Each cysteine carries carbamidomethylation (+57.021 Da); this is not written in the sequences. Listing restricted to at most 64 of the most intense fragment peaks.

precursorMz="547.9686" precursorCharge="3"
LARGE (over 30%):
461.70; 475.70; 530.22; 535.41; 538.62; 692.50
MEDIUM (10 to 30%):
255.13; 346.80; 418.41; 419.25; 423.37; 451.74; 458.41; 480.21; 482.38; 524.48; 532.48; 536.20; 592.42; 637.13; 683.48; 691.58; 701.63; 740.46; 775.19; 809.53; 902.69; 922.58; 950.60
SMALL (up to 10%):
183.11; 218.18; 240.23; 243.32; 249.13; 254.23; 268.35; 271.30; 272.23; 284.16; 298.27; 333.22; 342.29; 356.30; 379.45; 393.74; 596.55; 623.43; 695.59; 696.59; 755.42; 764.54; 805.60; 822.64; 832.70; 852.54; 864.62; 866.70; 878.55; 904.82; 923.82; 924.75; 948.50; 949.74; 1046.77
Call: R[+10.0083]SGADVSGPIPLPTEK[+8.0142]
Match confidence: high, 99%
Other candidates: none
Monoisotopic mass: 1640.8853 Da
Precursor mass error: -0.8 ppm
Explained intensity: 37%
Bonds covered: 9 of 15
Protein match: Small ribosomal subunit protein uS10 (rpsJ, A6QJ93)
Organism: Staphylococcus aureus
Ion assignments: {"y6": 692.50, "b10(2+)": 475.70, "b8": 740.46, "y8(2+)": 451.74, "b9(2+)": 419.25, "b5-NH3 or y9(2+)": 480.21, "y6(2+)": 346.80, "y4": 482.38, "b7": 683.48, "y8": 902.69, "b10": 950.60, "b6": 596.55, "y5(2+)": 298.27, "b7(2+)": 342.29, "y2": 284.16, "y7": 805.60, "y10": 1046.77, "b2": 254.23}

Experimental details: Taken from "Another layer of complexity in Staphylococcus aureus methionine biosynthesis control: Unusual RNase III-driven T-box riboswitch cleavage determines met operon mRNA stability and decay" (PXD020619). The sample originates from Staphylococcus aureus subsp. aureus str. Newman. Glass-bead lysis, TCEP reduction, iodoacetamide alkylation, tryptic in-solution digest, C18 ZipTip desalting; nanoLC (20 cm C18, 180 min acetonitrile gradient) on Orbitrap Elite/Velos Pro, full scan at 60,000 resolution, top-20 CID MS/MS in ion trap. Sample details: strain: Newman; material: cells; medium: chemically defined medium without methionine; treatment: methionine addition after methionine deprivation; dose: 10 mM methionine. The sample was digested using trypsin. Fragment masses are of low resolution, good to about 0.5 m/z.